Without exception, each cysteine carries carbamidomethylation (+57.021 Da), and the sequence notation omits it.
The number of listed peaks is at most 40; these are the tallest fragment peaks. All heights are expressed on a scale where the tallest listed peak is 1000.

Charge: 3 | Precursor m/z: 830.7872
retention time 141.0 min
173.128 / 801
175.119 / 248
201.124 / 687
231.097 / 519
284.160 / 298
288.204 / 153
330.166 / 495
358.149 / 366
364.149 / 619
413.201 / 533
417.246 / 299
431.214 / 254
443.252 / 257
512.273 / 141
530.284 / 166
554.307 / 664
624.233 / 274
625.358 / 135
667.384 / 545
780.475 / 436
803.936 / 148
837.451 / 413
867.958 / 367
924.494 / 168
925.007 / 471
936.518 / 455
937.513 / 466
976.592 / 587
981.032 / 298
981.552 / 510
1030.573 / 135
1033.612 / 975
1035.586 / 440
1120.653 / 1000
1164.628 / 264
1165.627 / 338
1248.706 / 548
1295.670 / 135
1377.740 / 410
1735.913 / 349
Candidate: SLTEVLIEDLEQSGPVLLHEIR
Probability: 0.99
PTMs: none
Chemical formula: C110H184N28O37
Precursor error: +0.8 ppm
Share of listed intensity explained: 68%
Cleavages seen: 16 of 21
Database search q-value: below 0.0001
Protein match: Sensory/regulatory protein RpfC (Bd3528, Q6MHL3)
Residues: 743-764
Species: Bdellovibrio bacteriovorus
Precursor neutral mass: 2489.340 Da
Fragment matches: a2 173.128; y1 175.119; b2 201.124; internal-TE 231.097; b3-18 284.160; y2 288.204; internal-TEV 330.166; b4-18 413.201; y3 417.246; b4 431.214; internal-LTEV 443.252; b5-18 512.273; b5 530.284; y4 554.307; b6-18 625.358; y5 667.384; y6 780.475; y15^2+ 867.958; y16^2+ 924.494; y8 976.592; y17^2+ 981.032; y18^2+ 1030.573; y9 1033.612; y10 1120.653; y11 1248.706; y12 1377.740

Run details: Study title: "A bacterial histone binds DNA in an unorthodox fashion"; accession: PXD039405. Sample details: organism: Bdellovibrio bacteriovorus; material: cells; extract: whole cell extract; method: Q Exactive, HCD, 120 min gradient. The protease used was trypsin. Fragmentation used: HCD.